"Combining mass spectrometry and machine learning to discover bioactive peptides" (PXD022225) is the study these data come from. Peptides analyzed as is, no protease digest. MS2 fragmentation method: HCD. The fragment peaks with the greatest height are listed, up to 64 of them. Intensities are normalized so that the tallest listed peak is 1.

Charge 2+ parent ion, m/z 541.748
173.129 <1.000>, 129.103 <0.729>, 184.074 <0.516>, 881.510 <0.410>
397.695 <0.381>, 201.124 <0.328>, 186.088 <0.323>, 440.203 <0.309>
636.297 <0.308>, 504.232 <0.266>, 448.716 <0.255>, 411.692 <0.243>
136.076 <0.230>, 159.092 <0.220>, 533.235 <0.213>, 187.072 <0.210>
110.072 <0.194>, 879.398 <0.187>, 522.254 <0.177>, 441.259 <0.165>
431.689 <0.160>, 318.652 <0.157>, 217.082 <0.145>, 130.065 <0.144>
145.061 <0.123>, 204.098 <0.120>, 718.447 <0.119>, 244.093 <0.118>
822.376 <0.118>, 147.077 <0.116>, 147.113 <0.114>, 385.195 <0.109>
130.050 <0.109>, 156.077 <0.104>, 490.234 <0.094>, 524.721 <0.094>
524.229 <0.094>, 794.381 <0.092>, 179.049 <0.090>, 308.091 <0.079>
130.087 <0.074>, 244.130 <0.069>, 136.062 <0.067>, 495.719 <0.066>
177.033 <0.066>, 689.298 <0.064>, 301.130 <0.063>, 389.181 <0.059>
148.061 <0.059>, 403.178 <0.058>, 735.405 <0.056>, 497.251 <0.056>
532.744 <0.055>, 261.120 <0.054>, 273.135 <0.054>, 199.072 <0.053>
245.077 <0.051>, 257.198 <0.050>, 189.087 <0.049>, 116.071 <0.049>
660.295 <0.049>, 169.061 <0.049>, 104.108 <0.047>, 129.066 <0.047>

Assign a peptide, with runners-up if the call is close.
GGGGRHNWGQG
Probability correct: 99%

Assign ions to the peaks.
- 110.072: imm. H
- 159.092: imm. W
- 186.088: y2-H2O+
- 187.072: y2-NH3+
- 204.098: y2+
- 244.093: y3-NH3+
- 261.120: y3+
- 318.652: b7++
- 385.195: b5+
- 403.178: b8-NH3++
- 411.692: b8++
- 431.689: b9-NH3++
- 440.203: b9++
- 495.719: b10-NH3++
- 504.232: b10++
- 522.254: b6+
- 532.744: prec-H2O++
- 533.235: prec-NH3++
- 636.297: b7+
- 794.381: a8+
- 822.376: b8+
- 879.398: b9+

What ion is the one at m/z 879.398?
The ion b9+ accounts for m/z 879.398: the first 9 residues (GGGGRHNWG), charge 1+.

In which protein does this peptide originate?
Derlin-1 (Derl1, Q99J56), residues 235 to 245.

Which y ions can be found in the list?
y2 and y3.

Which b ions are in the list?
b5, b6, b7, b8, b9 and b10.